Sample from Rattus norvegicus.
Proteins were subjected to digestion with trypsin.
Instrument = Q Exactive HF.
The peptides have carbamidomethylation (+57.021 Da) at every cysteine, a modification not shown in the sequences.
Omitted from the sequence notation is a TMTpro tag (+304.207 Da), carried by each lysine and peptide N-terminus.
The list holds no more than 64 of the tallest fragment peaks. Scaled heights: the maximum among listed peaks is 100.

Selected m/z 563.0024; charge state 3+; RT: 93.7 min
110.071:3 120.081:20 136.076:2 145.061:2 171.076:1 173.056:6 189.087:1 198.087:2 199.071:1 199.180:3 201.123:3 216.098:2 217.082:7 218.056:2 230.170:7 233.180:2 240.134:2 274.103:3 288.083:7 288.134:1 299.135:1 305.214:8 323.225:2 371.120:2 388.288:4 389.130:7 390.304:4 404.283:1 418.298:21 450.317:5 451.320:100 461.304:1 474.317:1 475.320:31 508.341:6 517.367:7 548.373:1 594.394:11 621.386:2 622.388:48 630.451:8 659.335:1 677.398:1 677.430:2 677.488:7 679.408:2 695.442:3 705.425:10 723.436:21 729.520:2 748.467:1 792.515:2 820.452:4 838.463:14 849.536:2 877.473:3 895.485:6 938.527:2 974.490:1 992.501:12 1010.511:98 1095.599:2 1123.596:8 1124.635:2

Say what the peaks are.
y1 +K = 451.320 | y3 +LL = 677.488 | y4 +D = 792.515 | y5 +G = 849.536 | b1 +L = 418.298 | b2 +G = 475.320 | b3 +F = 622.388 | b4 +T = 723.436 | b5 +D = 838.463 | b6 +G = 895.485 | b7 +D = 1010.511 | b8 +L = 1123.596 | b4-18 = 705.425 | b5-18 = 820.452 | b6-18 = 877.473 | b7-18 = 992.501 | a1 = 390.304 | a3 = 594.394 | a4 = 695.442 | a8 = 1095.599 | internal-DG-28 = 145.061 | internal-DG = 173.056 | internal-TD-28 = 189.087 | internal-TD-18 = 199.071 | internal-TD = 217.082 | internal-TDG = 274.103 | internal-DGD = 288.083 | internal-TDGD = 389.130 | F immonium = 120.081 | tag ion = 305.214

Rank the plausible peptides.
{"LGFTDGDLLK": 0.99}

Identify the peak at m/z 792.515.
m/z: 792.515 | Ion: y4 | Description: the last 4 residues (DLLK), charge 1+

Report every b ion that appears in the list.
b1, b2, b3, b4, b5, b6, b7 and b8.